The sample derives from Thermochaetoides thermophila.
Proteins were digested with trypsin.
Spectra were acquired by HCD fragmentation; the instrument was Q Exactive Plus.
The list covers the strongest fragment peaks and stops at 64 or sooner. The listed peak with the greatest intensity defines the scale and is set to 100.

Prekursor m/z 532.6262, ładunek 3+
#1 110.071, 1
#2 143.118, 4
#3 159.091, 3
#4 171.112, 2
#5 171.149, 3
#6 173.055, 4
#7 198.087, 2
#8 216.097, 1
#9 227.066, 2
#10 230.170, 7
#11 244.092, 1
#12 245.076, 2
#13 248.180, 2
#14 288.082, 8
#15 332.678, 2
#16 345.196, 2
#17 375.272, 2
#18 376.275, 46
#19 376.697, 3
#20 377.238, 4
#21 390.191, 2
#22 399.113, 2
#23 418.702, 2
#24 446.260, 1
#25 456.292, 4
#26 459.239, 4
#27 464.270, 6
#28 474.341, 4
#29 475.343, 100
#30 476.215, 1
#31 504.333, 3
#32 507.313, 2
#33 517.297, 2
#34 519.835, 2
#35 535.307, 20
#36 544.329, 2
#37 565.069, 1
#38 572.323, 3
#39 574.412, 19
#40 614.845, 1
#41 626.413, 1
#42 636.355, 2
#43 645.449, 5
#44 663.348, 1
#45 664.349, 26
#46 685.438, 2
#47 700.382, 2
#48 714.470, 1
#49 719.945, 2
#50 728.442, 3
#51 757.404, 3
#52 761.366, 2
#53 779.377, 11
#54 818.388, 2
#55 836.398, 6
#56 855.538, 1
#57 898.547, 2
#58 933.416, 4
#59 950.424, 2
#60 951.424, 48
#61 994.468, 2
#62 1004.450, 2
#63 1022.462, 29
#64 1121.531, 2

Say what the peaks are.
y1	376.275
y2	475.343
y3	574.412
y4	645.449
b1	377.238
b2	464.270
b3	535.307
b4	664.349
b5	779.377
b6	836.398
b7	951.424
b8	1022.462
b9	1121.531
b2-H2O	446.260
b3-H2O	517.297
b5-H2O	761.366
b6-H2O	818.388
b7-H2O	933.416
b8-H2O	1004.450
a3	507.313
a4	636.355
a8	994.468
internal AV-CO	143.118
internal AV	171.112
internal DG	173.055
internal ED-H2O	227.066
internal GDA	244.092
internal ED	245.076
internal DGD	288.082
tag ion	230.170

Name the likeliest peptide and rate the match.
* (tmt)-FSAEDGDAVVK(tmt) [near certain, 99%]

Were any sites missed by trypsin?
No site was missed.

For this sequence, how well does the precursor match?
Compared with the calculated m/z (532.6276), the error amounts to -2.5 ppm.